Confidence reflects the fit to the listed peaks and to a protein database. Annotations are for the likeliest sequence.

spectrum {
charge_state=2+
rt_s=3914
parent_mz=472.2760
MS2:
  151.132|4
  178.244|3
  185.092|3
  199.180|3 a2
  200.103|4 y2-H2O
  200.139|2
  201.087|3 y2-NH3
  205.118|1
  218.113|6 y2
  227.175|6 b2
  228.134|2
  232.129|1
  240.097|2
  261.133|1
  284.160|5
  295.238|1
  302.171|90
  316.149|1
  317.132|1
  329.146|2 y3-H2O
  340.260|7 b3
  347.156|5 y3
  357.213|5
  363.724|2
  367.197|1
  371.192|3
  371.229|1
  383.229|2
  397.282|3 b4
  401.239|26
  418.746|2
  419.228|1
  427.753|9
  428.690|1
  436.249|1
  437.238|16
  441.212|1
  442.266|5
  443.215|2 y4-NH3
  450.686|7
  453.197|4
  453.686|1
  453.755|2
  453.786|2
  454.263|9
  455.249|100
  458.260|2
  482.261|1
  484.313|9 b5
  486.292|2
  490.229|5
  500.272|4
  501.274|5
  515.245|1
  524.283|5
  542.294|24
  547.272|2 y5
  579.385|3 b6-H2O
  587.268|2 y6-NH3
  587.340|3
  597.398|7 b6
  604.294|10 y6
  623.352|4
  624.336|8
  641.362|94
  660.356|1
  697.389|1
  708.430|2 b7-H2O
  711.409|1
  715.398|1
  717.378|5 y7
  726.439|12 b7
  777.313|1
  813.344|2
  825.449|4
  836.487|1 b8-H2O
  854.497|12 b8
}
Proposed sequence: LLIGSLEQA
Match confidence: confident, 99%
Molecular formula: C42H74N10O14
Error: -1.2 ppm
Share of listed intensity explained: 18%
Cleavages seen: 7 of 8
Species: Homo sapiens
Neutral mass: 942.537 Da
Order not shown by the fragments: none

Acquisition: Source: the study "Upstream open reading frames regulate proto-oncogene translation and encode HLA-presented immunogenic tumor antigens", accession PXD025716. This sample is of Homo sapiens origin. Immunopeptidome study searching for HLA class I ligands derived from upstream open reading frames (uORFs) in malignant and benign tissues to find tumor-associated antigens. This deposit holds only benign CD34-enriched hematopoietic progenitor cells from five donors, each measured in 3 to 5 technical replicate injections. Experimental condition: material: CD34-enriched hematopoietic progenitor cells from mobilized blood; clinical group: benign (no hematological malignancy); extract: HLA class I peptides (W6/32 immunoaffinity); method: nano-LC-MS/MS, Orbitrap Fusion Lumos, CID, positive. The peptides went into the measurement without being digested by a protease. Fragmentation = CID.